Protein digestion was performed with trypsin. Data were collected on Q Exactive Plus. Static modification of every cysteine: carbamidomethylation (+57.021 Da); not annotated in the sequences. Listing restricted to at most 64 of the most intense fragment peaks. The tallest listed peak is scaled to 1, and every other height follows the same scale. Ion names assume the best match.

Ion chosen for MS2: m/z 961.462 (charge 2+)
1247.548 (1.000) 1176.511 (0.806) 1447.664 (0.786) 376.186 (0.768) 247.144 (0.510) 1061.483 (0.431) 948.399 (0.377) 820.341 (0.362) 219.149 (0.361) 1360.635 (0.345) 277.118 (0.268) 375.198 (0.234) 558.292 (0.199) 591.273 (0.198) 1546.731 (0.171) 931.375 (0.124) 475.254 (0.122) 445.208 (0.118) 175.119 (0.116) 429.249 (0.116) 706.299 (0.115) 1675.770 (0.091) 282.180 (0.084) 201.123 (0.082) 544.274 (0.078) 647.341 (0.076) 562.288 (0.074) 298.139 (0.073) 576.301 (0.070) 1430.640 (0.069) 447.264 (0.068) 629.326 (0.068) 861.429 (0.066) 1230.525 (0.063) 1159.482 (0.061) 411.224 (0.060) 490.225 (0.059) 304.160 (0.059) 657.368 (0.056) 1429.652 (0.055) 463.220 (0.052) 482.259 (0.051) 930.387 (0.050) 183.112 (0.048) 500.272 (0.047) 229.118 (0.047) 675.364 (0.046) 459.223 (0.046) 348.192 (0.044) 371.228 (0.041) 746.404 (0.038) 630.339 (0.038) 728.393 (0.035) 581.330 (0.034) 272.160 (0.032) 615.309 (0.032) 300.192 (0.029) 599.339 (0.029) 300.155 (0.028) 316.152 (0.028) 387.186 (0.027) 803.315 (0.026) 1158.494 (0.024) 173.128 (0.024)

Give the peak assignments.
173.13,int(SL-CO)
175.12,y1
183.11,int(SL-H2O)
201.12,int(SL)
219.15,a2
229.12,int(EV)
247.14,b2
272.16,int(SLA)
277.12,int(FE)
282.18,int(VSL-H2O)
298.14,int(EVS-H2O)
300.16,int(LAD)
300.19,int(VSL)
304.16,y2
316.15,int(EVS)
348.19,a3
371.23,int(VSLA)
375.20,y3
376.19,b3
387.19,int(SLAD)
463.22,int(FEVS)
475.25,b4
490.23,y4
544.27,b5-H2O
562.29,b5
591.27,y5
675.36,b6
706.30,y6
728.39,b7-H2O
746.40,b7
803.32,y7-NH3
820.34,y7
861.43,b8
930.39,y8-H2O
931.38,y8-NH3
948.40,y8
1061.48,y9
1158.49,y10-H2O
1159.48,y10-NH3
1176.51,y10
1230.53,y11-NH3
1247.55,y11
1360.64,y12
1429.65,y13-H2O
1430.64,y13-NH3
1447.66,y13
1546.73,y14
1675.77,y15

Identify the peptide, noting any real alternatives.
  VFEVSLADLQNDTDAER | firm

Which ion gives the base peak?
Assignment for m/z 1247.548: y11, i.e. the last 11 residues (ADLQNDTDAER), charge 1+.